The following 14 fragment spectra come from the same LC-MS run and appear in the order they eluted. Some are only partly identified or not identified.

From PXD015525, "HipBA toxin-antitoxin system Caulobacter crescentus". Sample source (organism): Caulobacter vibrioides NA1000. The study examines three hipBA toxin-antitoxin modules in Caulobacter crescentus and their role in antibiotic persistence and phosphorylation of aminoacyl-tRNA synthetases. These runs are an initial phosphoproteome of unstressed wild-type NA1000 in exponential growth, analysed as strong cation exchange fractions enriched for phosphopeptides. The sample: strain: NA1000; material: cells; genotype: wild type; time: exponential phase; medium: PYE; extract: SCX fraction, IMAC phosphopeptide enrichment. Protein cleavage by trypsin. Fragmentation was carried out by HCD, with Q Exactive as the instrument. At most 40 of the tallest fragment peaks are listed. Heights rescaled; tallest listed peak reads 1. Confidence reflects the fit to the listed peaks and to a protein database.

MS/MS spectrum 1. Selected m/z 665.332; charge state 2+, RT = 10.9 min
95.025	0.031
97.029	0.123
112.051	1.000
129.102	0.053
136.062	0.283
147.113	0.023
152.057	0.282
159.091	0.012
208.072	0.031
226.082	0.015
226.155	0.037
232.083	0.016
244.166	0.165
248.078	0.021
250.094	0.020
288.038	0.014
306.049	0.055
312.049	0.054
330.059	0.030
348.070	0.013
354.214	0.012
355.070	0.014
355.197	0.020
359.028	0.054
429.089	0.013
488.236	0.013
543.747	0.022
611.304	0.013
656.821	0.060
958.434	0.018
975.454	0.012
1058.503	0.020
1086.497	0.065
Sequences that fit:
* KRDEEWNQPK (confidence 0.90)
Labelled peaks:
y1-H2O: 129.10
y1: 147.11
imm W: 159.09
y2-H2O: 226.16
y2: 244.17
y3-H2O: 354.21
y3-NH3: 355.20
b8^2+: 543.75
prec-NH3^2+: 656.82
b7: 958.43
a8: 1058.50
b8: 1086.50

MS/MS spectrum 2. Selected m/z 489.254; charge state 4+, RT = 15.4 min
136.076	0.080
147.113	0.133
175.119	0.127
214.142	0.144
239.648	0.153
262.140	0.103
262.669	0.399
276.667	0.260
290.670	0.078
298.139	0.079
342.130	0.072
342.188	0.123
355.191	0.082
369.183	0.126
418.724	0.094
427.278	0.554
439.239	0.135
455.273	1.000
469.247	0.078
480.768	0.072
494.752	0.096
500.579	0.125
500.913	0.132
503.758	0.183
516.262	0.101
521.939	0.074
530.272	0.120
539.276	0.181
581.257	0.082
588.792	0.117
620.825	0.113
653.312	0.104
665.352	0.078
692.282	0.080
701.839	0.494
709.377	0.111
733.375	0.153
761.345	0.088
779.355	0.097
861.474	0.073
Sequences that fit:
* ARGGLPPEDAEKTEDQLK (confidence 0.90)
Labelled peaks:
y1: 147.11
b6^2+: 276.67
int(PED): 342.13
b4: 342.19
a5: 427.28
b5: 455.27
y13^3+: 500.58
y13^3+ 13C: 500.91
y10^2+: 588.79
y11^2+: 653.31
y12^2+: 701.84
y6: 733.38
y7: 861.47

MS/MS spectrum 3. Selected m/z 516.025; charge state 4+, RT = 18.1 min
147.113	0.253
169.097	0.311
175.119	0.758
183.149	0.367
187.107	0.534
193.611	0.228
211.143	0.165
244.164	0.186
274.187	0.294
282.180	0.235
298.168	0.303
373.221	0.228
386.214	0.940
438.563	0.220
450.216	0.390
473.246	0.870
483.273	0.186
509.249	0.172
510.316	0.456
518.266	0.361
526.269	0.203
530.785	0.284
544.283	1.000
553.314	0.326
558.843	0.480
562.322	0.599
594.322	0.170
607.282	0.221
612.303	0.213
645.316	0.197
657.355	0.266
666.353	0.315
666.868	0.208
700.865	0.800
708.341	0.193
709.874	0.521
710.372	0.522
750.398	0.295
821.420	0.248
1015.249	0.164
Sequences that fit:
* APIVIGRDHLDSGSVASPNR (confidence 0.90)
Labelled peaks:
b2: 169.10
y1: 175.12
int(PI-CO): 183.15
int(SV): 187.11
y3^2+: 193.61
int(PI): 211.14
b3: 282.18
y3: 386.21
y4: 473.25
y5-H2O: 526.27
y5: 544.28
b13-H2O^2+: 657.36
b13^2+: 666.35
b14-H2O^2+: 700.87
b14^2+: 709.87
b14^2+ 13C: 710.37
b15-H2O^2+: 750.40

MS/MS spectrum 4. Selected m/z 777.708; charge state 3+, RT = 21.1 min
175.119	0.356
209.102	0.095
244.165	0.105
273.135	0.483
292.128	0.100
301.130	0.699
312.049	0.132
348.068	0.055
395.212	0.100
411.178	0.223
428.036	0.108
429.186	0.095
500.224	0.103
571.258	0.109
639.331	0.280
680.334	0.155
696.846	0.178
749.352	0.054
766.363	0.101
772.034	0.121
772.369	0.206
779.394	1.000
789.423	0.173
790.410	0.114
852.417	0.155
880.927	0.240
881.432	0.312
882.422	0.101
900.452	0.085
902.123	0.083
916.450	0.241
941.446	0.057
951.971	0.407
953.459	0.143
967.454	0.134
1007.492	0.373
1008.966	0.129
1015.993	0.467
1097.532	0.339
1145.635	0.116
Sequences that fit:
* HYQAAGPVDDNVLRDNYIDR (confidence 0.99)
Labelled peaks:
y1: 175.12
a2: 273.14
int(YQ): 292.13
b2: 301.13
b3-H2O: 411.18
b3: 429.19
b4: 500.22
b5: 571.26
y10^2+: 639.33
y5: 680.33
y11^2+: 696.85
prec-NH3^3+: 772.03
prec-NH3^3+ 13C: 772.37
y14^2+: 852.42
y15^2+: 880.93
y15^2+ 13C: 881.43
y16^2+: 916.45
y17^2+: 951.97
y18-NH3^2+: 1007.49
y18^2+: 1015.99
y19^2+: 1097.53

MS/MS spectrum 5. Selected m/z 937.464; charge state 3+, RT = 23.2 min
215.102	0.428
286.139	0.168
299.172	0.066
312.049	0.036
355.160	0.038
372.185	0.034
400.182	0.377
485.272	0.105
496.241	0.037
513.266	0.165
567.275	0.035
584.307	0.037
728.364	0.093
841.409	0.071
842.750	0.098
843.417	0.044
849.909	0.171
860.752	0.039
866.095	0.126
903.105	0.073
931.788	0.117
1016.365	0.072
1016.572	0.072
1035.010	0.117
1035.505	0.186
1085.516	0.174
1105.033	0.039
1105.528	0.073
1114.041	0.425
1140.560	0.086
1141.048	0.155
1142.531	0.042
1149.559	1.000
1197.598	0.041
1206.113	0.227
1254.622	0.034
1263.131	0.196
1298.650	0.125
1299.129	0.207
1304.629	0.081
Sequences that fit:
* DVANIAGTGVVDQDFRDRNELSYGAK (confidence 0.90)
Labelled peaks:
b2: 215.10
b3: 286.14
int(ANI): 299.17
a4: 372.19
b4: 400.18
a5: 485.27
b5-NH3: 496.24
b5: 513.27
b6-NH3: 567.28
b6: 584.31
y12^2+: 728.36
y14-NH3^2+: 841.41
y14^2+: 849.91
y24^3+: 866.10
prec-NH3^3+: 931.79
y18^2+: 1035.01
y18^2+ 13C: 1035.51
y19^2+: 1085.52
y20-H2O^2+: 1105.03
y20-NH3^2+: 1105.53
y20^2+: 1114.04
y21-H2O^2+: 1140.56
y21-NH3^2+: 1141.05
y21^2+: 1149.56
y22-NH3^2+: 1197.60
y22^2+: 1206.11
y23-NH3^2+: 1254.62
y23^2+: 1263.13
y24^2+: 1298.65

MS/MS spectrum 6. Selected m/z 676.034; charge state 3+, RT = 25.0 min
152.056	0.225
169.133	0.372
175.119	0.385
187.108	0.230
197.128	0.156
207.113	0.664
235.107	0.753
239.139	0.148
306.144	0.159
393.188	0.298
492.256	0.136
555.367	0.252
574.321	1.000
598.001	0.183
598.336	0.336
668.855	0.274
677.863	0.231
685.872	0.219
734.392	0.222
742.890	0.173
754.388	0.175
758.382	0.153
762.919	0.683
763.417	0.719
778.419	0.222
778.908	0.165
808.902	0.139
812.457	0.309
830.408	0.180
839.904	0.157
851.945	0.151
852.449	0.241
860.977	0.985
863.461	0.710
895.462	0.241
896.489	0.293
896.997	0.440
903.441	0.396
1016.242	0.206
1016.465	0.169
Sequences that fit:
* AYAPVGGHEDLLPYLVRR (confidence 0.90)
Labelled peaks:
y1: 175.12
a2: 207.11
b2: 235.11
b3: 306.14
y15^3+: 574.32
y16^3+: 598.00
y16^3+ 13C: 598.34
y13^2+: 762.92
y13^2+ 13C: 763.42
y14^2+: 812.46
y15^2+: 860.98
y16^2+: 896.49
y16^2+ 13C: 897.00

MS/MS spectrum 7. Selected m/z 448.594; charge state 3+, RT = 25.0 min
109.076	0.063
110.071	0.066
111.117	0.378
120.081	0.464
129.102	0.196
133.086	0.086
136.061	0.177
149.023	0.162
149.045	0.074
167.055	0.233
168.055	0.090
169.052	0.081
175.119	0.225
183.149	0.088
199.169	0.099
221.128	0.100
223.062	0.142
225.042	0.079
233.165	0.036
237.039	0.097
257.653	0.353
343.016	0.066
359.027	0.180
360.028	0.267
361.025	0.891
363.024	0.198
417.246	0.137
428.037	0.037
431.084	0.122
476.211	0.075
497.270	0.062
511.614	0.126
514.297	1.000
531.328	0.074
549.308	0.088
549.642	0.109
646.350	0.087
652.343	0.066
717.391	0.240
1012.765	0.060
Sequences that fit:
* KLAFADAIPLER (confidence 0.99)
Labelled peaks:
imm F: 120.08
y1: 175.12
y4^2+: 257.65
y3: 417.25
y4-NH3: 497.27
y4: 514.30
b5: 531.33
b6: 646.35
b7: 717.39

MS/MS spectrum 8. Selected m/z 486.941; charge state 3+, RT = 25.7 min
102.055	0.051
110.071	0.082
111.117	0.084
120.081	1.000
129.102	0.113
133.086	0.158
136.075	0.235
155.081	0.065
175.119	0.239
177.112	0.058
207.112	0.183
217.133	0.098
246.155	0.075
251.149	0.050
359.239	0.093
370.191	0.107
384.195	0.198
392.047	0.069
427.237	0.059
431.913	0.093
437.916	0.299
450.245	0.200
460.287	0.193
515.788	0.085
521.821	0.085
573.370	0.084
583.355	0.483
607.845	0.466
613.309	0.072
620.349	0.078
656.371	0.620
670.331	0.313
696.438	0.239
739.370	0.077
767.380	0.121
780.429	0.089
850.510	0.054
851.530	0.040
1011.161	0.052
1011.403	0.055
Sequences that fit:
* FPGDRLAELTLAR (confidence 0.99)
Labelled peaks:
imm E: 102.06
imm F: 120.08
int(PG): 155.08
y1: 175.12
a2: 217.13
y2: 246.16
y3: 359.24
y12^3+: 437.92
y4: 460.29
y9^2+: 521.82
y5: 573.37
y11^2+: 607.85
y12^2+: 656.37

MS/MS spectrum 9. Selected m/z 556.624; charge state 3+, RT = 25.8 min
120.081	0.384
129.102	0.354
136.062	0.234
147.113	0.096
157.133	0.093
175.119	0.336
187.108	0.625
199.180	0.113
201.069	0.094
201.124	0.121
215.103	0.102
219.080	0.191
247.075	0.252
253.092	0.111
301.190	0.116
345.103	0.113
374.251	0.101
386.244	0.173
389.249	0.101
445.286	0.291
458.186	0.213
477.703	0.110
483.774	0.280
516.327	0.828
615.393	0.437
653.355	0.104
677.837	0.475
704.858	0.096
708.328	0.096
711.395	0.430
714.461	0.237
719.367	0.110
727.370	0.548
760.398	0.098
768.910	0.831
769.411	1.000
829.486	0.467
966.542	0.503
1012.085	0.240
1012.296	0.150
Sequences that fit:
* MDDNLLHDVVAAARK (confidence 0.99)
Labelled peaks:
y1-H2O: 129.10
y1: 147.11
int(DV-CO): 187.11
int(DV): 215.10
a2: 219.08
b2: 247.08
int(HD): 253.09
int(DDN): 345.10
y3: 374.25
y4: 445.29
int(DDNL): 458.19
b8^2+: 477.70
y9^2+: 483.77
y5: 516.33
y6: 615.39
y13^2+: 711.40
y7: 714.46
y14-NH3^2+: 760.40
y14^2+: 768.91
y14^2+ 13C: 769.41
y8: 829.49
y9: 966.54

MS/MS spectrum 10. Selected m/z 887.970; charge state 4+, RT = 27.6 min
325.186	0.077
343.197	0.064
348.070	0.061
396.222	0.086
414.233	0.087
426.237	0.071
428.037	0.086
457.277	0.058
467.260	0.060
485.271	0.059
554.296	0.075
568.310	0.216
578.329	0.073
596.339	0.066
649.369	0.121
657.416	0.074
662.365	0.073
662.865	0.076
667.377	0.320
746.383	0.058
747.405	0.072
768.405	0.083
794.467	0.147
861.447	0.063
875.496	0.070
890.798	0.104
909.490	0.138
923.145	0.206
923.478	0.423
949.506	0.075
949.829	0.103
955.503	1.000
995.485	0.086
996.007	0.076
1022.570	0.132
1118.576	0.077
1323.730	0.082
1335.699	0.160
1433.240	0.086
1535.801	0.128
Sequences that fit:
* AGITAATVPPPGGDILKGPDGQPDGMLIDHAQALVR (confidence 0.90)
Labelled peaks:
b4-H2O: 325.19
b4: 343.20
b5-H2O: 396.22
b5: 414.23
a6: 457.28
b6-H2O: 467.26
b6: 485.27
b7-H2O: 568.31
y6: 657.42
y12^2+: 662.37
y12^2+ 13C: 662.87
b8-H2O: 667.38
y14^2+: 768.41
y7: 794.47
y26^3+: 890.80
y8: 909.49
y27^3+: 923.15
y27^3+ 13C: 923.48
y28^3+: 955.50
y19^2+: 995.49
y9: 1022.57
y12: 1323.73
y26^2+: 1335.70
y14: 1535.80

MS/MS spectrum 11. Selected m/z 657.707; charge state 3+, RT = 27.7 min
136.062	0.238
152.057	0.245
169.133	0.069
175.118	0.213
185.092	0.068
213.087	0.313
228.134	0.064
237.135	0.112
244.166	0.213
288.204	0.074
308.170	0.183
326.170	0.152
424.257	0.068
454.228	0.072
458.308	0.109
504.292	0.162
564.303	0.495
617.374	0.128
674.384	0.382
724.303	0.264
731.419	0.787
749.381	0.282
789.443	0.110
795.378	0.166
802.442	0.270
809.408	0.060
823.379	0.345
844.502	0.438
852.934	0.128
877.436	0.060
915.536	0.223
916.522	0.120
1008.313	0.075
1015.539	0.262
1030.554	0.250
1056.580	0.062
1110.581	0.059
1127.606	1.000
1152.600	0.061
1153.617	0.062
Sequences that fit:
* VHAPVLNIPDIQSEIVAR (confidence 0.99)
Labelled peaks:
y1: 175.12
int(PD-CO): 185.09
int(PD): 213.09
int(LN): 228.13
b2: 237.14
b3: 308.17
int(IPD): 326.17
int(PVLN): 424.26
int(PDIQ): 454.23
y4: 458.31
b5: 504.29
y10^2+: 564.30
b6: 617.37
y6: 674.38
b7: 731.42
y7: 802.44
b8: 844.50
y8: 915.54
y9: 1030.55
b10: 1056.58
y10-NH3: 1110.58
y10: 1127.61
Likely interfering peptide: RYESGMVINPLTIHPDTTLAEIR, 4+, precursor 657.35. Ions: y2 288.20, b6 724.30, b7 823.38, y9 1015.54, y10 1152.60

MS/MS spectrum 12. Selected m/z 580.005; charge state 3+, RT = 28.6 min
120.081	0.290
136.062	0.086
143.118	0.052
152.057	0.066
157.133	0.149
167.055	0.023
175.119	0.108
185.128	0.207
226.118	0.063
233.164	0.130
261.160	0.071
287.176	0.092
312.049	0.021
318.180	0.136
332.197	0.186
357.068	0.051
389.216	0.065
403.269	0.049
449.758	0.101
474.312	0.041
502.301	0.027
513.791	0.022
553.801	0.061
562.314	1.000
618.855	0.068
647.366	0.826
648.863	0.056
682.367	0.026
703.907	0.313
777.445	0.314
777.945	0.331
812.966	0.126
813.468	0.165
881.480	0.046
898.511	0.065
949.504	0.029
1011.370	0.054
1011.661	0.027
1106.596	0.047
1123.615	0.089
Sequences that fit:
* IAFLGLPGAPEVELRR (confidence 0.99)
Labelled peaks:
imm F: 120.08
a2: 157.13
y1: 175.12
b2: 185.13
int(PGA): 226.12
int(FL-CO): 233.16
int(FL): 261.16
y4^2+: 287.18
int(FLG): 318.18
b3: 332.20
int(AFLG): 389.22
y7^2+: 449.76
b5: 502.30
y9^2+: 513.79
y10-NH3^2+: 553.80
y10^2+: 562.31
y11^2+: 618.86
y12^2+: 647.37
y13^2+: 703.91
y14^2+: 777.45
y14^2+ 13C: 777.95
y15^2+: 812.97
y15^2+ 13C: 813.47
y7-NH3: 881.48
y7: 898.51
y10-NH3: 1106.60
y10: 1123.62

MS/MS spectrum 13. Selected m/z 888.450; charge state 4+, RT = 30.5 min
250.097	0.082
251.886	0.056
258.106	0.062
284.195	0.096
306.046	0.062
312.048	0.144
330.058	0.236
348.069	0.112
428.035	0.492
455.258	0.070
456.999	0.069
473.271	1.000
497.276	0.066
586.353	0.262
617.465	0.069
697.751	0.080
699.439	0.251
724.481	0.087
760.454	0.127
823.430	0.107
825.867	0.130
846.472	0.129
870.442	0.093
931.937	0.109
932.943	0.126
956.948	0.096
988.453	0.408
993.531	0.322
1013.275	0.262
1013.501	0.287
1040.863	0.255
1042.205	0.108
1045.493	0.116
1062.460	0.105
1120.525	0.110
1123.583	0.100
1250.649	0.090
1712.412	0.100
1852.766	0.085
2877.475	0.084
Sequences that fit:
* VLPTPMM[Oxidation]NIINGGAHADNPIDIQEFM[Oxidation]ILPTGAK (confidence 0.45)
* VLPTPM[Oxidation]MNIINGGAHADNPIDIQEFM[Oxidation]ILPTGAK (confidence 0.45)
Labelled peaks (first sequence):
y5-H2O: 455.26
y5: 473.27
y9^2+: 497.28
y6: 586.35
y7: 699.44
y8: 846.47
b18^2+: 931.94
y9: 993.53
b9: 1013.50
y11: 1250.65

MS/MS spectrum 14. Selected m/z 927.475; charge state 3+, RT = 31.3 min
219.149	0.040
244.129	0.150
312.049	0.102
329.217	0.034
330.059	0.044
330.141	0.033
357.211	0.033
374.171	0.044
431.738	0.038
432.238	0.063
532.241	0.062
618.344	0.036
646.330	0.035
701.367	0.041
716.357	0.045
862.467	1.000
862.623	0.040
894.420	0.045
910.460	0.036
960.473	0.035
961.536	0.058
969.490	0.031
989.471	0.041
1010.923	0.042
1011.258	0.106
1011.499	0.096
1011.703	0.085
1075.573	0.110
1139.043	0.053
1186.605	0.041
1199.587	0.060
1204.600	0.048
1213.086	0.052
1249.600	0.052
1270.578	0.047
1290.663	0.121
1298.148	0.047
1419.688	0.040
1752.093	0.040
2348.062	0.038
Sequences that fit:
* SVGLGLM[Oxidation]GFHSFLQSQNVPFESALAK (confidence 0.90)
Labelled peaks:
b3: 244.13
a4: 329.22
int(SQN): 330.14
b4: 357.21
int(PFE): 374.17
y8^2+: 431.74
int(PFESA): 532.24
y6: 618.34
y8: 862.47
y9: 961.54
y10: 1075.57
y11-NH3: 1186.61
b12: 1249.60
y12: 1290.66